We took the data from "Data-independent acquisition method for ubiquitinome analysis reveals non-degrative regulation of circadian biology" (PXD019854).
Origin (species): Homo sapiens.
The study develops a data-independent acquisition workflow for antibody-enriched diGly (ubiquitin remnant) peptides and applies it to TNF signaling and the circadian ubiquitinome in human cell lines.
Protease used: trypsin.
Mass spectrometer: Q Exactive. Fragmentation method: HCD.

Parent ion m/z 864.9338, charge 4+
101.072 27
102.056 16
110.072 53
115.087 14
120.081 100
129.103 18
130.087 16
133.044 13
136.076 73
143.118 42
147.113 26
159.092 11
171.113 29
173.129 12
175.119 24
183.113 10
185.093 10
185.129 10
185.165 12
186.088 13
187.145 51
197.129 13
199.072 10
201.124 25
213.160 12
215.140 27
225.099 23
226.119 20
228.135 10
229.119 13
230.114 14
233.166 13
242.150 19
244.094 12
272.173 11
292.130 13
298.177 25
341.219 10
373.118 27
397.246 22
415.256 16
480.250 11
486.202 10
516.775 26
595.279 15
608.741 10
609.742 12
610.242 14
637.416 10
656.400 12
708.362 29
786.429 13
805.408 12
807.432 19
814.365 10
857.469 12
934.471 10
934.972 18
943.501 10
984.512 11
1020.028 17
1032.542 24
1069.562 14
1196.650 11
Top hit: ITTVLQPC[+57.0215]DLFYQTTQK[+114.0429]GTDPQVIDM[+15.9949]SVK (prob. 0.90)
Elemental formula: C150H242N38O51S2
Mass error: +3.1 ppm
Explained intensity: 62%
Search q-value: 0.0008
Protein match: Intermembrane lipid transfer protein VPS13A (VPS13A, Q96RL7)
Position in protein: 1619-1647
Observed mass: 3455.706 Da
Stretches of unproven order: I1-T2, T3-V4, L5-Q6, P7-D20, P21-Q22, M26-V28
Peaks accounted for: [(147.113, "y1"), (480.250, "y4"), (595.279, "y5"), (708.362, "y6"), (807.432, "y7"), (1032.542, "y9"), (516.775, "y9++"), (215.140, "b2"), (415.256, "b4"), (656.400, "b6"), (129.103, "y1-H2O"), (130.087, "y1-NH3"), (197.129, "b2-H2O"), (298.177, "b3-H2O"), (397.246, "b4-H2O"), (187.145, "a2"), (173.129, "int TV-CO"), (183.113, "int TV-H2O"), (185.165, "int VL-CO"), (201.124, "int TV"), (213.160, "int VL"), (226.119, "int QP"), (228.135, "int QV"), (229.119, "int DL"), (230.114, "int QT"), (242.150, "int LQ"), (292.130, "int YQ"), (341.219, "int VLQ"), (373.118, "int PC[+57.0215]D"), (486.202, "int PC[+57.0215]DL"), (101.072, "Imm-Q"), (120.081, "Imm-F"), (133.044, "Imm-C(cam)"), (136.076, "Imm-Y")]